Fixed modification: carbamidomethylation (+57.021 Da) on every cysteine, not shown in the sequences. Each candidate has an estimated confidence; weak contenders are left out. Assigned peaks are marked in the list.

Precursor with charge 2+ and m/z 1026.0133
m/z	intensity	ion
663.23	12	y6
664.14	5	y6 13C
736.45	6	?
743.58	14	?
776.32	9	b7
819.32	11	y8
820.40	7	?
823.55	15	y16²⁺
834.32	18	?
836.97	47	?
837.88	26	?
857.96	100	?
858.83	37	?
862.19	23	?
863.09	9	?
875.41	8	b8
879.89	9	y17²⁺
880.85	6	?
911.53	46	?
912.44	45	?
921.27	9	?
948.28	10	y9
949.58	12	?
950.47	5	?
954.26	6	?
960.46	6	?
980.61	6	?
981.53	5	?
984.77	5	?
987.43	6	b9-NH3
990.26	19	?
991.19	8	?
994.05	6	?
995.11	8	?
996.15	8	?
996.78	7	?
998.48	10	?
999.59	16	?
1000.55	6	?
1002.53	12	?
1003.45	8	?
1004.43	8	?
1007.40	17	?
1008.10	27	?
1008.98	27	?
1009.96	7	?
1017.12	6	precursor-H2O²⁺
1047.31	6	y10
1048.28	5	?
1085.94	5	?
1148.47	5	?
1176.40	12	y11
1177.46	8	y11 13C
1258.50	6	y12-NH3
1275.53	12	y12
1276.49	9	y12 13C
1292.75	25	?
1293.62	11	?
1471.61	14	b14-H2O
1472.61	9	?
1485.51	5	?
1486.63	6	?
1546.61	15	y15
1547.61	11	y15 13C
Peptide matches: {"YEIVN(deam)GVVEVEGVTNETAK": 0.95}
Chemical formula: C89H143N21O34
Monoisotopic mass: 2050.0106 Da
Error: +0.7 ppm
Matched intensity: 21%
Bonds covered: 9 of 18
Observed mass: 2050.012 Da
Residues whose order the peaks leave open: Y1-E2, N5-V7, G12-V13, T14-K19

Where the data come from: Cleavage enzyme: trypsin. Fragmented by CID. Fragments were measured at unit resolution, so match them within 0.5 m/z.